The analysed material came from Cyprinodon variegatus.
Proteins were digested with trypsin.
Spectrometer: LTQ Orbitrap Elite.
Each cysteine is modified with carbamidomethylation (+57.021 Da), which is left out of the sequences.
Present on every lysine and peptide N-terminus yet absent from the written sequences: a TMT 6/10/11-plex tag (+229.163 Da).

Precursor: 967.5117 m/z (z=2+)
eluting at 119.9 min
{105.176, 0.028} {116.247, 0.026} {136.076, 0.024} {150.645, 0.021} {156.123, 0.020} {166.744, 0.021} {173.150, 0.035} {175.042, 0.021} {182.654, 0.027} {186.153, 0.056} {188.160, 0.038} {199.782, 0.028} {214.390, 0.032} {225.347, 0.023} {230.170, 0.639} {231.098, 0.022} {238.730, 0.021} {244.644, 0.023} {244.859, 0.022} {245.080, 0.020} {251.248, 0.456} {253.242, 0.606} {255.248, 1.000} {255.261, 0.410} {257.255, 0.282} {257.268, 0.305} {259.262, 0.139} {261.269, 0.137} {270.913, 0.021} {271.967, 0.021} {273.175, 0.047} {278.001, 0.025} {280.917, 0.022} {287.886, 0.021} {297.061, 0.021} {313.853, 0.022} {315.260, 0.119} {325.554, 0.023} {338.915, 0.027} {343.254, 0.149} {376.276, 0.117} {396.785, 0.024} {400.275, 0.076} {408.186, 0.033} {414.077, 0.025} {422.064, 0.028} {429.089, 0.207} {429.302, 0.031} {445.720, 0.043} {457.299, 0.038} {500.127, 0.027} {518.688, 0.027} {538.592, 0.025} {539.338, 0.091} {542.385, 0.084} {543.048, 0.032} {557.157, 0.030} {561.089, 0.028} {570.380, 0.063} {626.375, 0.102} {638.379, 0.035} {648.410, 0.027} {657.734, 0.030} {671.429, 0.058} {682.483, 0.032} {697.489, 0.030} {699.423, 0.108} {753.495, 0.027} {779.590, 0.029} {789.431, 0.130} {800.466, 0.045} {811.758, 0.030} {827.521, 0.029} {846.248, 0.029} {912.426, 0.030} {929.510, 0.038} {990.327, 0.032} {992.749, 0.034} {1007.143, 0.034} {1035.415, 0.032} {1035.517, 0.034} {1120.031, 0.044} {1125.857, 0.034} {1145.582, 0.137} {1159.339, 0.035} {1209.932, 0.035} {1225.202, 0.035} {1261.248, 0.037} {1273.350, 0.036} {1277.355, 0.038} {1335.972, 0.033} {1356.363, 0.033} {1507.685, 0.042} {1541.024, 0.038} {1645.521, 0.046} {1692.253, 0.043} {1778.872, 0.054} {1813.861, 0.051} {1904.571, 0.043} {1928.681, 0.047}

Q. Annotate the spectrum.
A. 136.08: imm. Y, 230.17: cleaved tag, 315.26: a1, 343.25: b1, 376.28: y1, 400.28: b2, 429.30: a3, 457.30: b3, 539.34: y2, 542.39: a4, 570.38: b4, 626.38: y3, 671.43: a5, 699.42: b5, 789.43: y4, 800.47: b6, 929.51: b7, 1145.58: b9

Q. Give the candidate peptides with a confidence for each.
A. LGGLETETDYSYK (0.99)

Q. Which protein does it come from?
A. Cathepsin F (A0A3Q2DEW6), residues 335 to 347 (other genes whose proteins hold it: 1).